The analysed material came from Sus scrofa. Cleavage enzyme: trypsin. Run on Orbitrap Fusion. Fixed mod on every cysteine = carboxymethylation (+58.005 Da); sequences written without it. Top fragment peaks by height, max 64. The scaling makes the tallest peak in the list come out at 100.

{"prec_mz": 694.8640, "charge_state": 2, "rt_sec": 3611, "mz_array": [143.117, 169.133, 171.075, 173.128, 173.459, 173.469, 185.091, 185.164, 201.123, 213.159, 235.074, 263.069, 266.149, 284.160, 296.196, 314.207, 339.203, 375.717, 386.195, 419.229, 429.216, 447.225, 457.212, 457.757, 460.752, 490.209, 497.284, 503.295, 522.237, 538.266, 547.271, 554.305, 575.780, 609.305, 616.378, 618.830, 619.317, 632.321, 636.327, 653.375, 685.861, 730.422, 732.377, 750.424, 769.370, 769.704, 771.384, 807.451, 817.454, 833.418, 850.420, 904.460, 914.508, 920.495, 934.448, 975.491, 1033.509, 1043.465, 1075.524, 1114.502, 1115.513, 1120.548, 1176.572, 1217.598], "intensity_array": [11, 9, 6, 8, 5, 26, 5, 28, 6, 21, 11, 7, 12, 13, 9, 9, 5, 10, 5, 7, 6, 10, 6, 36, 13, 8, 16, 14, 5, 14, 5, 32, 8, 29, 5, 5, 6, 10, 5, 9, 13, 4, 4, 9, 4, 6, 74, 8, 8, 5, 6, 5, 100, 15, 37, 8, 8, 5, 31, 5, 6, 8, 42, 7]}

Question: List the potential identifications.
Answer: VLTCPSNLGTGLR
Certainty: 99%
Other possibilities: n/a

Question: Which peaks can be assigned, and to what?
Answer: y(5) (503.295), y(6) (616.378), y(7) (730.422), y(8) (817.454), y(9) (914.508), y(9)²⁺ (457.757), y(10) (1075.524), y(10)²⁺ (538.266), y(11) (1176.572), b(2) (213.159), b(3) (314.207), y(12)-H2O²⁺ (636.327), b(3)-H2O (296.196), b(4)-H2O (457.212), a(2) (185.164), parent-H2O²⁺ (685.861)

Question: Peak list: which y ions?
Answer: y5, y6, y7, y8, y9, y10 and y11.

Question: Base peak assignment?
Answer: The ion y(9) accounts for m/z 914.508: the last 9 residues (PSNLGTGLR), charge 1+.

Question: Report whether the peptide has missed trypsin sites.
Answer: None.